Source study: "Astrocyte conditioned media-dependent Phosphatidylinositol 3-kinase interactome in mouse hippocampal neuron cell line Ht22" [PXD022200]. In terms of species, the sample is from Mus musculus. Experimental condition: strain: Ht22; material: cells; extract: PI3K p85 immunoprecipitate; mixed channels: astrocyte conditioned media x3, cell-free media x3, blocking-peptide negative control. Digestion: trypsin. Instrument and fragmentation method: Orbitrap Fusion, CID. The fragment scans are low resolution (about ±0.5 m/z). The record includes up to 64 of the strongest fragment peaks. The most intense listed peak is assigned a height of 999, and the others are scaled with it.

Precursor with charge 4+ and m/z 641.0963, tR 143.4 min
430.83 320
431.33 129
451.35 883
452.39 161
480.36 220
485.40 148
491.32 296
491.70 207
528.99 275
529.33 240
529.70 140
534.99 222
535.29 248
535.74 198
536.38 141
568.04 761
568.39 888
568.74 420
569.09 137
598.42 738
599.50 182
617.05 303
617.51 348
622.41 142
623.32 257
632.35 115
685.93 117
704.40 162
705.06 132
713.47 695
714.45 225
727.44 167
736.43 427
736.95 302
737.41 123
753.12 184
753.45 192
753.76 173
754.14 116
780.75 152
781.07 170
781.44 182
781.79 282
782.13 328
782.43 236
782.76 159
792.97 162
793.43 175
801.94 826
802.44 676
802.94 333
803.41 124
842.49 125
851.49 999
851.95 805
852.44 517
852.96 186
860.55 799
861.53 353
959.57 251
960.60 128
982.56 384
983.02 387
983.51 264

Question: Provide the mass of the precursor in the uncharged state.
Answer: Mass (neutral) 2560.356 Da, computed as (m/z − 1.00728) × 4.

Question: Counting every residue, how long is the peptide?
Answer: Its length is 16 residues.

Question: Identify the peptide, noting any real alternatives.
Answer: (itraq8)-VHYPVAWVNTMVFDFK(itraq8) [0.99]

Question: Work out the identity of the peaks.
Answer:
| m/z | ion |
|---|---|
| 851.49 | b12++ |
| 451.35 | y1+ |
| 801.94 | b11++ |
| 860.55 | y4+ |
| 598.42 | y2+ |
| 713.47 | y3+ |
| 736.43 | b10++ |
| 982.56 | b14++ |
| 861.53 | y4+ isotope |
| 430.83 | y4++ |
| 959.57 | y5+ |
| 714.45 | y3+ isotope |
| 480.36 | y5++ |
| 599.50 | y2+ isotope |
| 704.40 | b3+ |
| 452.39 | y1+ isotope |
| 960.60 | y5+ isotope |
| 842.49 | y4-H2O+ or b12-H2O++ |
| 685.93 | b9++ |

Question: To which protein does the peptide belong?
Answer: Phosphatidylinositol 4,5-bisphosphate 3-kinase catalytic subunit beta isoform (Pik3cb, Q8BTI9), residues 428 to 443.

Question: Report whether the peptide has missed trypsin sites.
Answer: None.

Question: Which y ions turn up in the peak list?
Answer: y1, y2, y3, y4 and y5.

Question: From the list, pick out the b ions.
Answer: b3, b9, b10, b11, b12 and b14.